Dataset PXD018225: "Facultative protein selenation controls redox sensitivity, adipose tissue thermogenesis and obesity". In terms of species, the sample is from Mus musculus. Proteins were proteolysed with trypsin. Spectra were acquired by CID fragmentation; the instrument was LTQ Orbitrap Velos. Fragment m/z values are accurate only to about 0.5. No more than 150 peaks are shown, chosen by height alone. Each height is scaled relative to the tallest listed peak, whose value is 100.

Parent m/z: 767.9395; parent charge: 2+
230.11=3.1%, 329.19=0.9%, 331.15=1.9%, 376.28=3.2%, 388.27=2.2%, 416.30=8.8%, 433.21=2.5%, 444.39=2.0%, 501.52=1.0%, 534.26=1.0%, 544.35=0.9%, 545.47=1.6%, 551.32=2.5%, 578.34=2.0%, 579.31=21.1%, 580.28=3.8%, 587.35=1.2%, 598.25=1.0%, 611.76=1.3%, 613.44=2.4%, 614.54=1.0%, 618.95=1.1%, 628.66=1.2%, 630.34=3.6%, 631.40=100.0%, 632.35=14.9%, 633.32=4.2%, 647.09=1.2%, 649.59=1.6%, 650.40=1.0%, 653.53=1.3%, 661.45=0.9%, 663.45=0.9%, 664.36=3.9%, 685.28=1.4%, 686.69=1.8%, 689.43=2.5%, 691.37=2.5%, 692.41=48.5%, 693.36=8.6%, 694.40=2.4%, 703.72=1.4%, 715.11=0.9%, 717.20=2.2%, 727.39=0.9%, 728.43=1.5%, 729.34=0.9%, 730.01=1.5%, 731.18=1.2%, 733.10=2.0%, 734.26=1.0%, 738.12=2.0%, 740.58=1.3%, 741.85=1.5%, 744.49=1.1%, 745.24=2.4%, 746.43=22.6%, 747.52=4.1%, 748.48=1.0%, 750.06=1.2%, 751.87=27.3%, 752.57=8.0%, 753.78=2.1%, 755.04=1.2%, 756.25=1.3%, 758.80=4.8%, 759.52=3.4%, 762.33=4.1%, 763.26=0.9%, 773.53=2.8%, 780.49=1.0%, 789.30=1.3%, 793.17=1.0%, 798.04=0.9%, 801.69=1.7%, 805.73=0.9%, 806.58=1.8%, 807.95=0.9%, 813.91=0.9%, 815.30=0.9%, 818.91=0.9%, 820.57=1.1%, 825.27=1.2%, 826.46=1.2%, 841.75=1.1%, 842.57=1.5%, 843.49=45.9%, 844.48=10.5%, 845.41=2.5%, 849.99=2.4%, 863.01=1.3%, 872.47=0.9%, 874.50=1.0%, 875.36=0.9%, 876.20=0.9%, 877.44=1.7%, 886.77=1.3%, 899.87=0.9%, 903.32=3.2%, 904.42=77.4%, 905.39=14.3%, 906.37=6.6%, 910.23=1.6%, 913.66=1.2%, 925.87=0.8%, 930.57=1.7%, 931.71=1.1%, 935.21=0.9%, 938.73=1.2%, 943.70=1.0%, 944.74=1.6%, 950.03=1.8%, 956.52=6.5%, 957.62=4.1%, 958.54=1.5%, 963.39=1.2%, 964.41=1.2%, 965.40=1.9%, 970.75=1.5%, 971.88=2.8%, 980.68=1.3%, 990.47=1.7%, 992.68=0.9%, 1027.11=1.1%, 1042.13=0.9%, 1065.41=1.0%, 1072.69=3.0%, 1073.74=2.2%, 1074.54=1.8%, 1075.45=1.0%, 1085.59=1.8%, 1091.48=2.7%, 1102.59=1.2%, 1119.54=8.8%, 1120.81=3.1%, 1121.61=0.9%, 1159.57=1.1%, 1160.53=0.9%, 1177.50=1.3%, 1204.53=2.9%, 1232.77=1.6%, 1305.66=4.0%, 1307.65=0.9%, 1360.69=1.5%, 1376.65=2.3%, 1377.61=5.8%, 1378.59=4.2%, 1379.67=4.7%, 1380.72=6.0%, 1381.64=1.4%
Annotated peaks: y1 376.28, a1 388.27, b1 416.30, y2 433.21, a2 551.32, b2 579.31, b2 isotope 580.28, y4-H2O 613.44, y4-H2O isotope 614.54, y4 631.40, y4 isotope 632.35, a3 664.36, b3 692.41, b3 isotope 693.36, y5 746.43, y5 isotope 747.52, y6 843.49, y6 isotope 844.48, b5 904.42, b5 isotope 905.39, y7 956.52, y7 isotope 957.62, y8 1119.54
Ranking:
  (tmt)-WYIPDPTGK(tmt) | 99%
Mods: a TMT 6/10/11-plex tag on the N-terminus and a TMT 6/10/11-plex tag on K9; Elemental formula: C68[13C]8H113N13[15N]2O18; Calculated monoisotopic mass: 1533.8597 Da; Cleavages seen: 7 of 8; Protein: Glycosyltransferase 8 domain-containing protein 1 (Glt8d1, Q6NSU3); Protein positions: 349-357; Species: Mus musculus; Observed mass: 1533.864 Da; Order not fixed by the main ion series: P6-T7